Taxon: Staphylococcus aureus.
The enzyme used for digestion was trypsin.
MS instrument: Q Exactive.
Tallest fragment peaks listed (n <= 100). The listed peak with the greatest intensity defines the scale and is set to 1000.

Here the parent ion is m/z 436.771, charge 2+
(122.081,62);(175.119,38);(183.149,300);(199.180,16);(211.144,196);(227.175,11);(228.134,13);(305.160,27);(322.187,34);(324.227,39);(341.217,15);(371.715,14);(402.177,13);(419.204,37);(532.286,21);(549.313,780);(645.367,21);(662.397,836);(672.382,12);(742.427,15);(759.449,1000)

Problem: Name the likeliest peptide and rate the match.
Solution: LPLLNFR (confidence 99%)

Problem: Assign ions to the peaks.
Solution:
mz,ion
759.449,y6
662.397,y5
549.313,y4
183.149,a2
211.144,b2
324.227,b3
175.119,y1
419.204,y3-NH3
322.187,y2
305.160,y2-NH3
532.286,y4-NH3
645.367,y5-NH3
199.180,LL-CO internal
341.217,LLN internal
742.427,y6-NH3
371.715,y6-NH3^2
228.134,LN internal
227.175,LL internal

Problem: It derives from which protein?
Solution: Cardiolipin synthase (cls_1, A0AB74Q206), residues 233 to 239 (not unique: other genes encoding it, 7).

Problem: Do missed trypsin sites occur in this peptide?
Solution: No, none.